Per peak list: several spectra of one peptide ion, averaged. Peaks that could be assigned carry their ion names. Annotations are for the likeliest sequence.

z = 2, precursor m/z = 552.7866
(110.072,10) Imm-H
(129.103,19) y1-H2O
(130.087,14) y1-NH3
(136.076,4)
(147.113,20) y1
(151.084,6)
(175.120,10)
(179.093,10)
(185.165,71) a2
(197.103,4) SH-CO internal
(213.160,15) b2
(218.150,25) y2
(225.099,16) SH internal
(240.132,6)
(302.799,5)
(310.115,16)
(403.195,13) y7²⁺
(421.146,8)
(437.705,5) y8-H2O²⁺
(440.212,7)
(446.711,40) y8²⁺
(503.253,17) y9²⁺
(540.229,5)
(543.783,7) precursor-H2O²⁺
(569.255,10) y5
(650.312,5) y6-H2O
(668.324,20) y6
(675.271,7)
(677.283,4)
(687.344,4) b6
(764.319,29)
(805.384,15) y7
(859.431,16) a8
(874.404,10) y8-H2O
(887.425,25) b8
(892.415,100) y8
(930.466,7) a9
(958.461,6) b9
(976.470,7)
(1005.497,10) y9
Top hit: VISHVEAEAK and a sodium ion in place of a proton (+21.982 Da), position not fixed by the fragments (very high, 99%)

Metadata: Derived from Escherichia coli. Ions fragmented via HCD.